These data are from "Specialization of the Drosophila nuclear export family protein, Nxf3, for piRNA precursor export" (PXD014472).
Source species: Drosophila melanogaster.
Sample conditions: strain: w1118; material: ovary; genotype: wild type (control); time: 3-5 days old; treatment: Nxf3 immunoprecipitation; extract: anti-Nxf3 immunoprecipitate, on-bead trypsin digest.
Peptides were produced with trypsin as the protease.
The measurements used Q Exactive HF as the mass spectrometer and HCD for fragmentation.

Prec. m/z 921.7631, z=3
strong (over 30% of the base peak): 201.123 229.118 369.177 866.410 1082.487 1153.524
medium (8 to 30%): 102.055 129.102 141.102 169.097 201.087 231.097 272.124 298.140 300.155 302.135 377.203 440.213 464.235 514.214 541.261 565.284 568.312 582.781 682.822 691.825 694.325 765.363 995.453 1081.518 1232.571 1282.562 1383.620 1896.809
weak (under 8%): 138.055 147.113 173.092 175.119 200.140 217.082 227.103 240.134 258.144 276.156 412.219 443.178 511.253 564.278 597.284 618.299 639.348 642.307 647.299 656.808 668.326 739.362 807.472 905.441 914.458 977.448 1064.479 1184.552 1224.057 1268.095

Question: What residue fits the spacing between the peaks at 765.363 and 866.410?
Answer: Observed difference: 101.047. Matching residue: threonine (T). Residue mass: 101.048.

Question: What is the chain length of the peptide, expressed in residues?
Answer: The peptide has 27 residues.

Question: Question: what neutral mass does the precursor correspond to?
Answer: (m/z − 1.00728) × 3 = 2762.267 Da.

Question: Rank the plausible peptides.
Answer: VEAPAEAAKPESEATEASETAETSTEK
Match confidence: high, 99%
Other contenders: none

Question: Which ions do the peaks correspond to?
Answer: E immonium = 102.055, y1-H2O = 129.102, int. AP-CO = 141.102, y1 = 147.113, int. AP = 169.097, int. AT = 173.092, int. AK = 200.140, int. EA = 201.087, a2 = 201.123, int. ES = 217.082, int. PE = 227.103, b2 = 229.118, int. TE = 231.097, int. APA = 240.134, y2-H2O = 258.144, int. AEA = 272.124, y2 = 276.156, int. EAP = 298.140, b3 = 300.155, int. EAT = 302.135, int. EAPA = 369.177, y3 = 377.203, int. PAEAA = 440.213, int. PESE = 443.178, y4 = 464.235, int. PESEA = 514.214, y5 = 565.284, int. PAEAAK = 568.312, b6 = 597.284, b7 = 668.326, y6 = 694.325, b8 = 739.362, y7 = 765.363, y8 = 866.410, y9-H2O = 977.448, y9 = 995.453, y10-H2O = 1064.479, y10 = 1082.487, y11 = 1153.524, y24-NH3²⁺ = 1224.057, y24²⁺ = 1232.571, y25²⁺ = 1268.095, y12 = 1282.562, y13 = 1383.620, y18 = 1896.809